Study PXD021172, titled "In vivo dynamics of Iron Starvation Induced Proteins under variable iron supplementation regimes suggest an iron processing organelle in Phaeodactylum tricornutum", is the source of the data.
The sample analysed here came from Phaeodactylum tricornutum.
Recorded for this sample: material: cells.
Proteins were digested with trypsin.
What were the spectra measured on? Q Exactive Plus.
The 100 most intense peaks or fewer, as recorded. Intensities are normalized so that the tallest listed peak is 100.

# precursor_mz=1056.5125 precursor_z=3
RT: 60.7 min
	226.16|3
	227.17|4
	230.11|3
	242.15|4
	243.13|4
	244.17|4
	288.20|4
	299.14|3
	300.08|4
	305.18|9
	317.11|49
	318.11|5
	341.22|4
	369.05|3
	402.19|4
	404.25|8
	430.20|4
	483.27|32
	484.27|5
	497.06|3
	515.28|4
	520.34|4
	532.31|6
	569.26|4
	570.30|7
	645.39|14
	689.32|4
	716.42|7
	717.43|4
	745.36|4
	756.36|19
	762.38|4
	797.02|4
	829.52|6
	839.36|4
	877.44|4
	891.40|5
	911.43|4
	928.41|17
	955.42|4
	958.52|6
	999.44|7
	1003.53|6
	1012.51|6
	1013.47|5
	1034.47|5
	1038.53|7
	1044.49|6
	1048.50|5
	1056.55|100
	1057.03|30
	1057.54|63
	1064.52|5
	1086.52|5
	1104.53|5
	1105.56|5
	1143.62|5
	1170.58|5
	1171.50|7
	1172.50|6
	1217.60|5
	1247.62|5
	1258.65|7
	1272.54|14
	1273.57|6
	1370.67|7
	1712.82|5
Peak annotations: 305.18 is y_3 +GTK, 404.25 is y_4 +V, 532.31 is y_5 +Q, 645.39 is y_6 +L, 716.42 is y_7 +A, 829.52 is y_8 +L, 1143.62 is y_11 +ANE, 1258.65 is y_12 +D, 1044.49 is y_19(2+), 317.11 is b_3 +SND, 430.20 is b_4 +I, 1217.60 is b_11, 955.42 is b_17(2+), 515.28 is y_5-NH3, 1104.53 is y_20-NH3(2+), 300.08 is b_3-NH3, 839.36 is b_15-NH3(2+), 402.19 is a_4, 341.22 is int LQV, 318.11 is b_3+i, 717.43 is y_7+i
Putative peptide: SNDIETAVIHHFESNTNDANELALQVGTK - 0.90
Mods: none | Formula: C134H211N39O50 | Precursor mass error: -0.3 ppm | Cleavages seen: 12 of 28 | Measured neutral mass: 3166.516 Da | Order taken from the database: S1-D3, E5-H10, F12-N17, A19-E21, G27-K29